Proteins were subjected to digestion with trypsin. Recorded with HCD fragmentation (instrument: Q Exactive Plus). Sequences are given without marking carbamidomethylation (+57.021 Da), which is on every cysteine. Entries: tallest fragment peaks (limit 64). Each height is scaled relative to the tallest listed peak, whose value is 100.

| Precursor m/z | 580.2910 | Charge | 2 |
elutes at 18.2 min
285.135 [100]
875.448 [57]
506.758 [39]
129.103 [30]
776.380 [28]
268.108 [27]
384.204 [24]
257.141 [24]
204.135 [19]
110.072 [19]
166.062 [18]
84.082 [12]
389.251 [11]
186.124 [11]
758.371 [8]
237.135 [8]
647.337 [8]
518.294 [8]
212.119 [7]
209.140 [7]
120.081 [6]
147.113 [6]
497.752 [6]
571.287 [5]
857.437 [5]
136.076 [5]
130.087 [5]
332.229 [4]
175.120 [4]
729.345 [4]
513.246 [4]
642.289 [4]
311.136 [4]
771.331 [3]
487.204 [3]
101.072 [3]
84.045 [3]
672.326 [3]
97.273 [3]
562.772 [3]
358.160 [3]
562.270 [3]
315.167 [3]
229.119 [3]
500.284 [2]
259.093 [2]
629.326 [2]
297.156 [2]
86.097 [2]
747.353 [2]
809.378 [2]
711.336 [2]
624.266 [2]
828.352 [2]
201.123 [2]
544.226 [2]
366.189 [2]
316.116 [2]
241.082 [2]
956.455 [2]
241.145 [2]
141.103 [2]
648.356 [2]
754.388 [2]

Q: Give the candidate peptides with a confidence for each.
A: FHVEEEGKGK
Conf.: near certain

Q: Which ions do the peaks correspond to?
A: immonium E-18 (84.045), immonium K-17 (84.082), immonium H (110.072), immonium F (120.081), y1-18 (129.103), y1-17 (130.087), y1 (147.113), y2-18 (186.124), internal-VE-28 (201.123), y2 (204.135), internal-HV-28 (209.140), internal-VE (229.119), internal-HV (237.135), internal-EE-18 (241.082), a2 (257.141), internal-EE (259.093), b2 (285.135), y6-18(2+) (315.167), internal-EEG (316.116), y3 (332.229), internal-VEE (358.160), b3-18 (366.189), b3 (384.204), y4 (389.251), internal-VEEE (487.204), y9-18(2+) (497.752), y5-18 (500.284), y9(2+) (506.758), b4 (513.246), y5 (518.294), precursor-18(2+) (571.287), y6-18 (629.326), b5 (642.289), y6 (647.337), y7-18 (758.371), b6 (771.331), y7 (776.380), b7 (828.352), y8-18 (857.437), y8 (875.448), b8 (956.455)

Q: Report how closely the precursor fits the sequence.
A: The calculated value is m/z 580.2907, and the resulting error is +0.4 ppm.

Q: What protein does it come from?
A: Phosphoglycerate kinase 1 (Pgk1, P09411), residues 124 to 133; it is shared, with other genes numbering 1.

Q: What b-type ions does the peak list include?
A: b2, b3, b4, b5, b6, b7 and b8.

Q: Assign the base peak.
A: Identity of m/z 285.135: b2 - the first 2 residues (FH), charge 1+.